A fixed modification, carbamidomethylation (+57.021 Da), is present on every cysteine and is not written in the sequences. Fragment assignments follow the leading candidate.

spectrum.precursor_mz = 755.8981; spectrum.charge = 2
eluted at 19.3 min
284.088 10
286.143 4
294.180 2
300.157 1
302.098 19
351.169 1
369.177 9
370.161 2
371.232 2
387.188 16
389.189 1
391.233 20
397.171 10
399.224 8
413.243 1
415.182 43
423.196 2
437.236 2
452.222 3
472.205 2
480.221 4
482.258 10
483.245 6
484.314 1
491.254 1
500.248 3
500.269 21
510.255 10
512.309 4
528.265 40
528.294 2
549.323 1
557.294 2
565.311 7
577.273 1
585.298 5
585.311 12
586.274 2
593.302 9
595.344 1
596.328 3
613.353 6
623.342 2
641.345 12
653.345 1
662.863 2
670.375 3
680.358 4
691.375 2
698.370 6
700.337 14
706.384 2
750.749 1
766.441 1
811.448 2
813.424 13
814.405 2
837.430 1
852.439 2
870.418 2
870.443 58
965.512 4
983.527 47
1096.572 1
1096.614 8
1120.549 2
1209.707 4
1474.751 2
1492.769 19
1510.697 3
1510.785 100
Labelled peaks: 294.180 [y2], 391.233 [y3], 528.294 [y4], 585.311 [y5], 700.337 [y6], 813.424 [y7], 870.443 [y8], 983.527 [y9], 1096.614 [y10], 1209.707 [y11], 662.863 [y12++], 691.375 [y13++], 302.098 [b3], 415.182 [b4], 528.265 [b5], 641.345 [b6], 698.370 [b7], 811.448 [b8], 1120.549 [b11], 852.439 [y8-H2O], 284.088 [b3-H2O], 397.171 [b4-H2O], 510.255 [b5-H2O], 623.342 [b6-H2O], 680.358 [b7-H2O], 387.188 [a4], 500.269 [a5], 613.353 [a6], 670.375 [a7], 1510.785 [parent], 399.224 [int(GDLI)], 423.196 [int(IDGH)]
Match: EGDLILGIDGHPFK
Confidence: confident
Next best: none found
Mods: none | Calculated monoisotopic mass: 1509.7827 Da | Precursor error: -0.7 ppm | Cleavages seen: 12 of 13 | From protein: PDZ domain-containing protein (Amuc_2107, B2UPN8) | Residues: 423-436 | Taxon: Akkermansia muciniphila | Measured neutral mass: 1509.782 Da

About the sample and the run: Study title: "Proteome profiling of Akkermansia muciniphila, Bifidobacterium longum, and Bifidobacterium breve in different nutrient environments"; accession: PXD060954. Origin (species): Akkermansia muciniphila ATCC BAA-835. Protein digestion was performed with trypsin. Instrument for these spectra: timsTOF Pro.